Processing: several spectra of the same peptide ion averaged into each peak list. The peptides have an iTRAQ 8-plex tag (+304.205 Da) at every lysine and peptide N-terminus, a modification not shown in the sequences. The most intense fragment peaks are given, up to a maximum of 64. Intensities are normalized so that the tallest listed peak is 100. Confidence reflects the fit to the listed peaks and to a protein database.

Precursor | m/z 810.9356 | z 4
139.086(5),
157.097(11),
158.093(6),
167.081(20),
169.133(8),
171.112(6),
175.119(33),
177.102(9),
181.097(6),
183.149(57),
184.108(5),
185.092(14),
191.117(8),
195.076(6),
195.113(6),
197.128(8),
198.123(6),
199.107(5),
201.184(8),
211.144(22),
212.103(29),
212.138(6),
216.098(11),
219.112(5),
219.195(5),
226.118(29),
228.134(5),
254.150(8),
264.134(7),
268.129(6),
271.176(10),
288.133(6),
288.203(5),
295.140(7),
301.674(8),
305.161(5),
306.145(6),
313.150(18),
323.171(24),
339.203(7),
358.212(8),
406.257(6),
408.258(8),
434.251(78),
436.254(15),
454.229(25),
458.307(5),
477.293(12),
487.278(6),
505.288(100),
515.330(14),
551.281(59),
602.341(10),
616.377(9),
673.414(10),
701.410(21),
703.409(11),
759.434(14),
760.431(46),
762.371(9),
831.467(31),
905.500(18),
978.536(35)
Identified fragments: y1 +R = 175.12; y2 +L = 288.20; y4 +GL = 458.31; y5 +G = 515.33; y6 +T = 616.38; y7 +S = 703.41; y8 +G = 760.43; y9 +A = 831.47; y10 +F = 978.54; b1 +E = 434.25; b2 +A = 505.29; b3 +P = 602.34; b4 +V = 701.41; b6 +GF = 905.50; y1-NH3 = 158.09; y2-NH3 = 271.18; b2-H2O = 487.28; a1 = 406.26; a2 = 477.29; a4 = 673.41; VG internal = 157.10; PS-H2O internal = 167.08; PV-CO internal = 169.13; GL internal = 171.11; TP-H2O internal = 181.10; PI-CO internal = 183.15; PN-CO internal = 184.11; PS internal = 185.09; FA-CO internal = 191.12; PP internal = 195.11; PV internal = 197.13; PQ-CO internal = 198.12; TP internal = 199.11; PI internal = 211.14; PN internal = 212.10; NT internal = 216.10; FA internal = 219.11; PQ internal = 226.12; GGL internal = 228.13; PVG internal = 254.15; GFT-H2O internal = 288.13; PNT-H2O internal = 295.14; GFT internal = 306.15; PNT internal = 313.15; PPQ internal = 323.17; PQL internal = 339.20; PIF internal = 358.21; PPQL internal = 436.25; PQLD internal = 454.23; PPQLD internal = 551.28
Interpretation: EAPVGFTPPQLDPNTPSPIFAGSTGGLLR
Match probability: 99%
Next best: none found
Modifications: only the fixed ones
Formula: C140[13C]7H230N37[15N]O44
Monoisotopic mass: 3239.7133 Da
Matched intensity: 90%
Bond coverage: 14 of 28

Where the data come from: Source organism: Arabidopsis thaliana. The data were collected using HCD fragmentation.